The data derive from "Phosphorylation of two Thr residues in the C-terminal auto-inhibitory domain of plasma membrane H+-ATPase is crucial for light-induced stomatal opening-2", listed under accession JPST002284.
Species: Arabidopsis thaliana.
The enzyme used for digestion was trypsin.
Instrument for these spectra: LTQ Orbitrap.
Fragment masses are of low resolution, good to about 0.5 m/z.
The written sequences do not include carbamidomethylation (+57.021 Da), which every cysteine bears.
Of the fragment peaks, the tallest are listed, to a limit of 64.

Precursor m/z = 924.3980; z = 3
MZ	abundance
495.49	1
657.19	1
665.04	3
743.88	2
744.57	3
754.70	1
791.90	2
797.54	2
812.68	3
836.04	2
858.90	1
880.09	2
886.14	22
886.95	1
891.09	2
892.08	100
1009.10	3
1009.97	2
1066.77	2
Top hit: (ac)-GS(ph)DEEDFVFHGTPIEREEEIASR (confidence 90%)
PTMs: acetylation on the N-terminus and phosphorylation on S2; Matched intensity: 26%; Cleavages seen: 8 of 22; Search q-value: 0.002; Precursor neutral mass: 2770.172 Da; Residues whose order the peaks leave open: G1-S2, F7-V8, G11-T12, P13-R23
Fragment matches:
* 657.19 = b6-H3PO4
* 665.04 = y11++
* 743.88 = y13++
* 797.54 = y20+++
* 812.68 = y14++
* 836.04 = y21+++
* 886.14 = y15++
* 1009.10 = y17++
* 1066.77 = y18++